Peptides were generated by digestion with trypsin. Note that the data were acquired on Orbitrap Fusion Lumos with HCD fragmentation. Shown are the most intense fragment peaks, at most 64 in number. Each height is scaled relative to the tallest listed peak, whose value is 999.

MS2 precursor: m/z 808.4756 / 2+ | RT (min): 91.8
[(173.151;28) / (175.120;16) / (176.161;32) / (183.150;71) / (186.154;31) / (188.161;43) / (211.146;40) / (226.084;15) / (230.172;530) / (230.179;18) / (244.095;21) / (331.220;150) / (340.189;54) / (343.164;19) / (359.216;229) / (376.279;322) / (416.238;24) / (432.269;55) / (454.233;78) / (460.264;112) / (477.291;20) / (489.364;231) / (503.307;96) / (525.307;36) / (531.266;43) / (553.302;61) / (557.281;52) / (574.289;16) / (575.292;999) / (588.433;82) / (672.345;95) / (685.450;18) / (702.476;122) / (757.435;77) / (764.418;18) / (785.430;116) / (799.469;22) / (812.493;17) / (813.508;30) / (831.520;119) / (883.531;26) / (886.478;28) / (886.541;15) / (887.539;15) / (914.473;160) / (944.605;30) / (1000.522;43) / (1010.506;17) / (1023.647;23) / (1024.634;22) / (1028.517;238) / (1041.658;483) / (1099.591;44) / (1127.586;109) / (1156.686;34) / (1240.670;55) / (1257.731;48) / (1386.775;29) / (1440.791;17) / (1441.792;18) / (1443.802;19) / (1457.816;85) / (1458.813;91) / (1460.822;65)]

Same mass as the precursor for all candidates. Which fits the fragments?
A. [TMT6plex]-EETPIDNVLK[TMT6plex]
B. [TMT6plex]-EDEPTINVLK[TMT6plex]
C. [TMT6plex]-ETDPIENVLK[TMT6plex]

The answer is C. The b and y ions that match come to 10 for A, 10 for B and 18 for C.

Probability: 0.99
Peak identities:
| m/z | ion |
|---|---|
| 183.150 | PI-28 internal |
| 211.146 | PI internal |
| 226.084 | EN-18 internal |
| 230.172 | intact tag |
| 244.095 | EN internal |
| 331.220 | a1 |
| 340.189 | PIE internal |
| 343.164 | ENV internal |
| 359.216 | b1 |
| 376.279 | y1 |
| 432.269 | a2 |
| 454.233 | PIEN internal |
| 460.264 | b2 |
| 489.364 | y2 |
| 553.302 | PIENV internal |
| 557.281 | b3-18 |
| 575.292 | b3 |
| 588.433 | y3 |
| 672.345 | b4 |
| 685.450 | y4-17 |
| 702.476 | y4 |
| 757.435 | a5 |
| 785.430 | b5 |
| 799.469 | p-18^2 |
| 813.508 | y5-18 |
| 831.520 | y5 |
| 886.478 | a6 |
| 914.473 | b6 |
| 944.605 | y6 |
| 1000.522 | a7 |
| 1010.506 | b7-18 |
| 1023.647 | y7-18 |
| 1024.634 | y7-17 |
| 1028.517 | b7 |
| 1041.658 | y7 |
| 1099.591 | a8 |
| 1127.586 | b8 |
| 1156.686 | y8 |
| 1240.670 | b9 |
| 1257.731 | y9 |